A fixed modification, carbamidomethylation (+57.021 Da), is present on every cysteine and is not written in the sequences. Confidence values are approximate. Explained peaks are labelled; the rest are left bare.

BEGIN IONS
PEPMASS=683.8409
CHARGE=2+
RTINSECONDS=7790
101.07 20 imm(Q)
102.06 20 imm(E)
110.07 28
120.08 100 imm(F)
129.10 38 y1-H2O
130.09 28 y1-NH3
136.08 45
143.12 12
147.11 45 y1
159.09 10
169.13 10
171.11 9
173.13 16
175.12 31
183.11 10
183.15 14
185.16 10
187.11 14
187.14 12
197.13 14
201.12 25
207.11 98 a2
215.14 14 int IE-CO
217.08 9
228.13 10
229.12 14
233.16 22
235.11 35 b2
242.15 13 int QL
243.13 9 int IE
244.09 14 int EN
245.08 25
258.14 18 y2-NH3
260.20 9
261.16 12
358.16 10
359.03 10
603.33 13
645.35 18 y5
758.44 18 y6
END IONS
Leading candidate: SFENMIEQLQK [0.90]
Monoisotopic mass: 1365.6599 Da; Error: +5.4 ppm; Explained intensity: 55%; Protein match: SPK domain-containing protein (CELE_H05C05.2, H2L0A7); Precursor neutral mass: 1365.667 Da; Order not shown by the fragments: S1-F2, E3-M5, E7-Q10

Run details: Organisms in this study: Caenorhabditis elegans and Homo sapiens. Enzyme: trypsin. Data were collected with HCD fragmentation on Q Exactive HF.